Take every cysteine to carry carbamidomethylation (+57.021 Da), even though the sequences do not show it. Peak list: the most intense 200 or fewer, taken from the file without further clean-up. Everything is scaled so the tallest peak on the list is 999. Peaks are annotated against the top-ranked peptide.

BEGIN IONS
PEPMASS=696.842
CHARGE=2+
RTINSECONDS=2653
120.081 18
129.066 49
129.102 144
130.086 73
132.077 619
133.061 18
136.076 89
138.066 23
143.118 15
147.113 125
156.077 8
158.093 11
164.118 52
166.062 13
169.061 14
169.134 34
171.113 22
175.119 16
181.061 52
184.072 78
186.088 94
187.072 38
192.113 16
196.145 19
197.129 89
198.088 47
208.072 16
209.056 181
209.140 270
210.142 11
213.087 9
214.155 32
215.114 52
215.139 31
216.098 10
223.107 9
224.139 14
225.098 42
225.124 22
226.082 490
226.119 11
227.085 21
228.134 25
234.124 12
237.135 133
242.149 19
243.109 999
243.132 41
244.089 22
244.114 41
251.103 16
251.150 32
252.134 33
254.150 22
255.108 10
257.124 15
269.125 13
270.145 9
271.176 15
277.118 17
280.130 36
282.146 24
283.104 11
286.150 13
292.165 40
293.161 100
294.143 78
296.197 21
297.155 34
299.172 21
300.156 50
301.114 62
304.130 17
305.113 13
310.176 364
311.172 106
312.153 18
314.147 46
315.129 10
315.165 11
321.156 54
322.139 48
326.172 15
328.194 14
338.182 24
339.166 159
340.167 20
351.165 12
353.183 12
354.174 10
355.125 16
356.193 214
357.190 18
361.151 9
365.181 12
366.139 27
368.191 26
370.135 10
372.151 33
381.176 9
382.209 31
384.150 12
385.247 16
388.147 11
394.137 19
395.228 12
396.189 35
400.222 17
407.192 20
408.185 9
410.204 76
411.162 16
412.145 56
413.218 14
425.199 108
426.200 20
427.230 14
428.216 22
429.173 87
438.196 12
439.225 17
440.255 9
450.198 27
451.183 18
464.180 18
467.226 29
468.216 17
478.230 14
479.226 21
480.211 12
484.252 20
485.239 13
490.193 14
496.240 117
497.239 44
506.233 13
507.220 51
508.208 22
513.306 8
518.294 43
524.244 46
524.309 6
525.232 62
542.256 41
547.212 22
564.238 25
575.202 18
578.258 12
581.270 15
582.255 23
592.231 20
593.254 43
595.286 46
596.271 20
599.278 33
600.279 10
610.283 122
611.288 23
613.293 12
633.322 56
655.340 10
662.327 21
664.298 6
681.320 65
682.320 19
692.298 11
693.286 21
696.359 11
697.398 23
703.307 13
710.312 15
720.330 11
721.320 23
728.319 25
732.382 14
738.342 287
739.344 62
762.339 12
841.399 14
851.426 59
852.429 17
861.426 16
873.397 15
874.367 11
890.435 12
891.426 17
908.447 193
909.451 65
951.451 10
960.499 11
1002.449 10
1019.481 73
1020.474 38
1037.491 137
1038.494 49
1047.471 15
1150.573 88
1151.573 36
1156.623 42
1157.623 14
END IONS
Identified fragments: 147.113 is y1 +K; 310.176 is y2 +Y; 425.199 is y3 +D; 496.240 is y4 +A; 610.283 is y5 +N; 681.320 is y6 +A; 738.342 is y7 +G; 851.426 is y8 +L; 908.447 is y9 +G; 1037.491 is y10 +E; 1150.573 is y11 +I; 243.109 is b2 +NQ; 356.193 is b3 +I; 485.239 is b4 +E; 542.256 is b5 +G; 655.340 is b6 +L; 129.102 is y1-H2O; 130.086 is y1-NH3; 292.165 is y2-H2O; 407.192 is y3-H2O; 478.230 is y4-H2O; 593.254 is y5-NH3; 664.298 is y6-NH3; 720.330 is y7-H2O; 721.320 is y7-NH3; 890.435 is y9-H2O; 891.426 is y9-NH3; 1019.481 is y10-H2O; 225.098 is b2-H2O; 226.082 is b2-NH3; 338.182 is b3-H2O; 339.166 is b3-NH3; 467.226 is b4-H2O; 524.244 is b5-H2O; 525.232 is b5-NH3; 951.451 is b10-NH3; 215.114 is a2; 129.066 is int GA; 143.118 is int GL-CO; 158.093 is int AN-CO; 169.061 is int EG-H2O; 171.113 is int GL; 186.088 is int AN; 187.072 is int EG; 214.155 is int QI-CO; 215.139 is int IE-CO; 225.124 is int IE-H2O; 228.134 is int GLG; 242.149 is int QI; 243.132 is int IE; 257.124 is int ANA; 282.146 is int IEG-H2O; 299.172 is int GLGA; 300.156 is int IEG; 301.114 is int NAD; 314.147 is int GANA; 372.151 is int ANAD; 428.216 is int QIEG; 464.180 is int NADY; 136.076 is imm. Y; 227.085 is b2-NH3 isotope; 244.114 is b2 isotope; 340.167 is b3-NH3 isotope; 426.200 is y3 isotope; 497.239 is y4 isotope; 611.288 is y5 isotope; 682.320 is y6 isotope; 739.344 is y7 isotope; 852.429 is y8 isotope; 909.451 is y9 isotope; 1038.494 is y10 isotope; 1151.573 is y11 isotope
First choice: NQIEGLGANADYK (confidence 99%)
Mods: none
Chemical formula: C59H93N17O22
Share of listed intensity explained: 57%
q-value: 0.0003
Source protein: Orotate phosphoribosyltransferase (pyrE, Q73NZ9)
Organism: Treponema denticola
Precursor neutral mass: 1391.669 Da
Residues the ladder does not order: N1-Q2

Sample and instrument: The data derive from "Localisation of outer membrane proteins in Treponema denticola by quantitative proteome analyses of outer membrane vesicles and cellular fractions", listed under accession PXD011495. Taxonomy: Treponema denticola ATCC 35405. Experimental condition: strain: ATCC 35405. Digest: trypsin. Peptides were fragmented with HCD and the spectra were recorded on Q Exactive.